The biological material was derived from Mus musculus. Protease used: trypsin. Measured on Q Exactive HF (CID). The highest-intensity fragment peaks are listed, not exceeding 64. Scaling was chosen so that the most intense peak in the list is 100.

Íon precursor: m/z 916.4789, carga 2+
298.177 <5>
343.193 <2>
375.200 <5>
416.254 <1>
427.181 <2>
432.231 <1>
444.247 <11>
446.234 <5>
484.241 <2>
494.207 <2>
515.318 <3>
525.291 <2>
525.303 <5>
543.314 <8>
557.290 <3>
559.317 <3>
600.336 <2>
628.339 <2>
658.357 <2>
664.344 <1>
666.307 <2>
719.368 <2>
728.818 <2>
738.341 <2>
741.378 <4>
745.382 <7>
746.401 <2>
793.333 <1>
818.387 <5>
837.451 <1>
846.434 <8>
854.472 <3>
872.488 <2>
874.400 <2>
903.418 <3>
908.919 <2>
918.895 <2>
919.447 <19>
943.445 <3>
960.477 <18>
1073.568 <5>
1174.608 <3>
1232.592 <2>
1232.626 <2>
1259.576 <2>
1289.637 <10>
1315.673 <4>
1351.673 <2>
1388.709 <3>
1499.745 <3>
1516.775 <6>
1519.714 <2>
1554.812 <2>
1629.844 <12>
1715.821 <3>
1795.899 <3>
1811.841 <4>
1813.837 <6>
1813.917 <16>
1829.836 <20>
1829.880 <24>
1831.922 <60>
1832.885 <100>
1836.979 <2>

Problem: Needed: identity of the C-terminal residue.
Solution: Arginine, symbol R.

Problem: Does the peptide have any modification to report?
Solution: Yes, as follows: carbamidomethylation on E11.

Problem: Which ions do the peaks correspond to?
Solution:
y3	375.200
y4	446.234
y5	559.317
y6	745.382
y7	846.434
y8	960.477
y9	1073.568
y10	1174.608
y11	1289.637
y12	1388.709
y13	1516.775
y14	1629.844
b4	444.247
b5	543.314
b8	872.488
y8-17	943.445
y13-17	1499.745
b3-18	298.177
b5-18	525.303
b7-18	741.378
b8-18	854.472
a4	416.254
a5	515.318

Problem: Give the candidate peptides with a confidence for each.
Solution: TTLQVDTLNTE[+57.0215]LAAER
Certainty: highly likely, 90%
Alternatives: n/a

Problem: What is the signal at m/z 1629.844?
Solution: m/z 1629.844: y14, the last 14 residues (LQVDTLNTELAAER), charge 1+.